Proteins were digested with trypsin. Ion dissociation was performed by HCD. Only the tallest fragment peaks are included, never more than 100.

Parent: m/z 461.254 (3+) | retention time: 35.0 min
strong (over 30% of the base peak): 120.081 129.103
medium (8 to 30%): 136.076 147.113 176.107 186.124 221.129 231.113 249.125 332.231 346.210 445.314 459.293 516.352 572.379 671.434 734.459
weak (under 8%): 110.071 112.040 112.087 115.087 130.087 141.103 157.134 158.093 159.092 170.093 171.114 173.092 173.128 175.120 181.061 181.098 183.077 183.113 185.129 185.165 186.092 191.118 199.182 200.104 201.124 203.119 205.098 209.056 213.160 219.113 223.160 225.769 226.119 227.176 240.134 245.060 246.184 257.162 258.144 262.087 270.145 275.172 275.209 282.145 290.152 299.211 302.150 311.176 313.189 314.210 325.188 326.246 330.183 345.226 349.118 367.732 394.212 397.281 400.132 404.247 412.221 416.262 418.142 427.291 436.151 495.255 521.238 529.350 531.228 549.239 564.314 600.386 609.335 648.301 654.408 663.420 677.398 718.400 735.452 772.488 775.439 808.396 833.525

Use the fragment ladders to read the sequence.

Neutral precursor mass: 1380.740 Da, from m/z 461.254 at charge 3+.

Here is the y series, read from the C-terminus and starting from water plus a proton (19.018):
y1 147.113: +128.095 = K
y2 275.209: +128.096 = K
y3 332.231: +57.022 = G
y4 445.314: +113.083 = L/I
y5 516.352: +71.038 = A
y6 663.420: +147.068 = F
y7 734.459: +71.039 = A
y8 833.525: +99.066 = V
Difference between MH+ and the last y ion: 548.22 = residues not identified by this step

b ladder (N-terminus first), start = proton (1.007):
b2 262.087: +261.080 = a gap (could be M(+15.99) + N, in either order)
b3 349.118: +87.031 = S
b4 436.151: +87.033 = S
b5 549.239: +113.088 = L/I
b6 648.301: +99.062 = V

Reading, N- to C-terminus: [gap 261.080]SSLVAFALGKK (unresolved stretches are given as masses). Any L could be I.

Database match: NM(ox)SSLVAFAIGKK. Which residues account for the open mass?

NM(ox) accounts for the 261.080 gap (calc. 261.078).
Total: 1380.744 Da calculated, 1380.740 Da from the precursor.

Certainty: 0.99
Peak annotations:
  120.081 imm F
  129.103 y1-18
  130.087 y1-17
  147.113 y1
  223.160 y4^2+
  245.060 b2-17
  262.087 b2
  275.209 y2
  290.152 internal AFA
  332.231 y3
  349.118 b3
  367.732 y7^2+
  418.142 b4-18
  436.151 b4
  445.314 y4
  516.352 y5
  521.238 a5
  531.228 b5-18
  549.239 b5
  648.301 b6
  663.420 y6
  734.459 y7
  833.525 y8